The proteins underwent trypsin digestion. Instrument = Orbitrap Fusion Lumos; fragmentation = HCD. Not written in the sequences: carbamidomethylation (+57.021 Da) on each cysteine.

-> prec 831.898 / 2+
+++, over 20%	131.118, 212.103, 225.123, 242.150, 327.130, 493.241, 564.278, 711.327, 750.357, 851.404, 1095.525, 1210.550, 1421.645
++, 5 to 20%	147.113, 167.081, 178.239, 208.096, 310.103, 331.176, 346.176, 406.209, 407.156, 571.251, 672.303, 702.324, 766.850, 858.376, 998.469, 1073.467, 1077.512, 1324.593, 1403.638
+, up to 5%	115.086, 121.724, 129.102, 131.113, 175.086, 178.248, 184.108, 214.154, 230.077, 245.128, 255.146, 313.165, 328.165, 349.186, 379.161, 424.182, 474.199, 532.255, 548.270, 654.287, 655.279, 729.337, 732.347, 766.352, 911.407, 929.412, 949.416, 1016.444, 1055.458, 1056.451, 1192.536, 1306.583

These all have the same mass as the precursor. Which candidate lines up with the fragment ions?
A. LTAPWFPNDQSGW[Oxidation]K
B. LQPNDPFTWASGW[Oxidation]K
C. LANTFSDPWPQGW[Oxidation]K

B, peptide LQPNDPFTWASGW[Oxidation]K. Matched ions (b and y): 4 for A, 15 for B and 3 for C.

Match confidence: probable, 90%
Peak assignments: y1-H2O (129.102) | y1 (147.113) | int(PN-CO) (184.108) | int(PN) (212.103) | a2 (214.154) | b2-NH3 (225.123) | int(ND) (230.077) | b2 (242.150) | int(PF) (245.128) | int(PND) (327.130) | int(PFT-H2O) (328.165) | y2-H2O (331.176) | int(PFT) (346.176) | y2 (349.186) | y3 (406.209) | int(PNDP) (424.182) | int(NDPF) (474.199) | y4 (493.241) | int(PFTW) (532.255) | y9(2+) (548.270) | y5 (564.278) | int(PNDPF) (571.251) | y11-NH3(2+) (654.287) | int(PNDPFT) (672.303) | y12-H2O(2+) (702.324) | y12(2+) (711.327) | y6-H2O (732.347) | y6 (750.357) | y13-H2O(2+) (766.352) | y13-NH3(2+) (766.850) | y7 (851.404) | y8 (998.469) | y9-H2O (1077.512) | y9 (1095.525) | y10-H2O (1192.536) | y10 (1210.550) | y11-H2O (1306.583) | y11 (1324.593) | y12-H2O (1403.638) | y12 (1421.645)